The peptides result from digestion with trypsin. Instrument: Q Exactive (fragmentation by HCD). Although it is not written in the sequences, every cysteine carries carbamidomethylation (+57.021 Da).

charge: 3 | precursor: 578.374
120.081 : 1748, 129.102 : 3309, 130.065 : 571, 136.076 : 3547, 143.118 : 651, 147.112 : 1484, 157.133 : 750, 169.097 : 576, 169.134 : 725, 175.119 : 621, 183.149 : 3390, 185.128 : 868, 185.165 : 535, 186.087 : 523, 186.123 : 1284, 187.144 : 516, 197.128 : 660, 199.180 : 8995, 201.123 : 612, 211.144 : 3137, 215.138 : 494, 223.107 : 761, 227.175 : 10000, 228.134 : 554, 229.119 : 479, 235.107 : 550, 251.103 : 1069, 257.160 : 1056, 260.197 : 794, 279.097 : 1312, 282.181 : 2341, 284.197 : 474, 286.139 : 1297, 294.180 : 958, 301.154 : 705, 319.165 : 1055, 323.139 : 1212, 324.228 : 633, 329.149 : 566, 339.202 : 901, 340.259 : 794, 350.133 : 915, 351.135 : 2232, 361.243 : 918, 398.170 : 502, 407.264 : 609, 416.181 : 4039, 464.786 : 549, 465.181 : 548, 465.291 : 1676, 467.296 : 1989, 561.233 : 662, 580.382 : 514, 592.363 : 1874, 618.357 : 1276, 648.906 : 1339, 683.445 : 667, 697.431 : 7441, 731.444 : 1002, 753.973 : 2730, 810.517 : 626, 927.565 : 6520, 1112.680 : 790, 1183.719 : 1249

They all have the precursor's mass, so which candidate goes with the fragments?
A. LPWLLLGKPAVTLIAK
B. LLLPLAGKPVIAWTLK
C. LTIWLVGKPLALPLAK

LLLPLAGKPVIAWTLK (B). The b and y ions that match come to 3 for A, 15 for B and 3 for C.

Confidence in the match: very strong
Peak labels: 147.112: y1, 260.197: y2, 361.243: y3, 618.357: y5, 731.444: y6, 927.565: y8, 1112.680: y10, 1183.719: y11, 592.363: y11^2+, 648.906: y12^2+, 697.431: y13^2+, 465.291: y13^3+, 753.973: y14^2+, 810.517: y15^2+, 227.175: b2, 340.259: b3, 129.102: y1-H2O, 199.180: a2, 157.133: internal LA-CO, 169.134: internal PV-CO, 183.149: internal LP-CO, 185.128: internal LA, 186.123: internal GK, 187.144: internal TL-CO, 197.128: internal PV, 211.144: internal LP, 215.138: internal TL, 257.160: internal AGK, 282.181: internal PLA, 284.197: internal VIA, 324.228: internal LLP, 339.202: internal PLAG, 467.296: internal PLAGK